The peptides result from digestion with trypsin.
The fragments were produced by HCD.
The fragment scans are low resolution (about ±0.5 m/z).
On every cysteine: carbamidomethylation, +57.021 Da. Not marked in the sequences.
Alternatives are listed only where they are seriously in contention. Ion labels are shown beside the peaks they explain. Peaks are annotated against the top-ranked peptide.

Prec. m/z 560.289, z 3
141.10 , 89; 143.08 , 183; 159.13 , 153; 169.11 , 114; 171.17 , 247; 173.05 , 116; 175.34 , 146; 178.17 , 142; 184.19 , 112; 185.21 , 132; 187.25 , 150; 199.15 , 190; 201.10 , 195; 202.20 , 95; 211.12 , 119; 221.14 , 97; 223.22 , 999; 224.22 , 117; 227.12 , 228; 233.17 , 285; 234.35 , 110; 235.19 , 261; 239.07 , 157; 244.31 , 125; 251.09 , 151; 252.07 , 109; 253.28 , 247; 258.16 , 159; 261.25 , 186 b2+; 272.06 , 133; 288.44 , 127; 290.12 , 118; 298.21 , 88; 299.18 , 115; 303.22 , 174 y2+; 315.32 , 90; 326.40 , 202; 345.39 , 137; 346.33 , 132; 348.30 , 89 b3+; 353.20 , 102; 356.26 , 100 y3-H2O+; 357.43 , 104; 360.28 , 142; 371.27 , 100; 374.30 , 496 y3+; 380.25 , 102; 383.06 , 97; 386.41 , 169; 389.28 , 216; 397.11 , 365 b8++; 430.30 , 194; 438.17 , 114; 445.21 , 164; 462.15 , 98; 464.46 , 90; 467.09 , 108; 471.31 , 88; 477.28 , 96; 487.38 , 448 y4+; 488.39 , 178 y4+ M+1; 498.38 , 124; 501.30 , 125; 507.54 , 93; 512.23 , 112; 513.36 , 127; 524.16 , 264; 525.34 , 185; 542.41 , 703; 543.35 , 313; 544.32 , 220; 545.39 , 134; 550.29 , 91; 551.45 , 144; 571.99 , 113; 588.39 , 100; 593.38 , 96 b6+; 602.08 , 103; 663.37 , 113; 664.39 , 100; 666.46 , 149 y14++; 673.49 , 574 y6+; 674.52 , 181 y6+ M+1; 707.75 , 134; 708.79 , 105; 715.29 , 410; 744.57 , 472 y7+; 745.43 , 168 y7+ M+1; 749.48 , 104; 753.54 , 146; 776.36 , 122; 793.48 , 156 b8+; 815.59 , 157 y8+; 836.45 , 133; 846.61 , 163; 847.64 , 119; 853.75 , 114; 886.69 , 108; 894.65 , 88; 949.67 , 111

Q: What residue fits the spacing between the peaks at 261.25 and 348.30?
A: Observed difference: 87.05. Matching residue: serine (S). Residue mass: 87.03.

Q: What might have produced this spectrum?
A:
1) FLSSGTAEAAADAIAQR: high

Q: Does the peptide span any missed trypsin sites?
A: None.

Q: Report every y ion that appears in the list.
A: y2, y3, y4, y6, y7, y8 and y14.

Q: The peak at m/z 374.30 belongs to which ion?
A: The peak at m/z 374.30 belongs to y3+, i.e. the last 3 residues (AQR), charge 1+.

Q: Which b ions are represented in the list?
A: b2, b3, b6 and b8.